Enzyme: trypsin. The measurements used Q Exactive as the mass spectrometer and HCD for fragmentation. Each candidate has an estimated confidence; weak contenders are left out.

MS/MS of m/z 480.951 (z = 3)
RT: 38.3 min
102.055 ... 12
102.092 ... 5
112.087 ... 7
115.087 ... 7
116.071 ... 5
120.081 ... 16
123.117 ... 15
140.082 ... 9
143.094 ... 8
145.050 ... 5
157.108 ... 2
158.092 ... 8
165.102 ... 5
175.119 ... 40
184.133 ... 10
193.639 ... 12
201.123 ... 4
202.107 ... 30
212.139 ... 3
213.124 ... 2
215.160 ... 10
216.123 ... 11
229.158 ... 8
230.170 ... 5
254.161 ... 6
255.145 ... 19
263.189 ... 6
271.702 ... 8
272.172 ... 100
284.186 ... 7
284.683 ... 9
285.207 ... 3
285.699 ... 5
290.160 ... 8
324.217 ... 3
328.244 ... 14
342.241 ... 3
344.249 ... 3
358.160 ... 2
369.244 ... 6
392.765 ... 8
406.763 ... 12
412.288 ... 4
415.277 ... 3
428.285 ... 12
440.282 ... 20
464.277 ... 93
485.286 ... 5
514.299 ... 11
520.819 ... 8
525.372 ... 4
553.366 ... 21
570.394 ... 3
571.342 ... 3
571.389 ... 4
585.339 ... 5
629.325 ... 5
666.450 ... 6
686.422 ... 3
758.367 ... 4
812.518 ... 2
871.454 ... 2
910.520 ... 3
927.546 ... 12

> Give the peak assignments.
[(175.119, "y(1) +R"), (272.172, "y(2) +P"), (514.299, "y(4) +LE"), (629.325, "y(5) +D"), (758.367, "y(6) +E"), (871.454, "y(7) +I"), (193.639, "b(1)²⁺ +(tmt)-R"), (229.158, "b(2)²⁺ +A"), (570.394, "b(3) +I"), (285.699, "b(3)²⁺"), (342.241, "b(4)²⁺ +I"), (812.518, "b(5) +E"), (406.763, "b(5)²⁺"), (927.546, "b(6) +D"), (464.277, "b(6)²⁺"), (520.819, "b(7)²⁺ +L"), (585.339, "b(8)²⁺ +E"), (157.108, "y(1)-H2O"), (158.092, "y(1)-NH3"), (254.161, "y(2)-H2O"), (255.145, "y(2)-NH3"), (440.282, "b(2)-NH3"), (553.366, "b(3)-NH3"), (666.450, "b(4)-NH3"), (910.520, "b(6)-NH3"), (358.160, "IED internal"), (102.055, "imm. E"), (112.087, "imm. R-NH3"), (230.170, "cleaved tag")]

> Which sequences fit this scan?
(tmt)-RAIIEDLEPR
Est. probability: 99%

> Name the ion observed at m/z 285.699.
mz=285.699; ion=b(3)²⁺; description=the first 3 residues (RAI), charge 2+

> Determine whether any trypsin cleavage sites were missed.
Number missed: 1, directly after R1.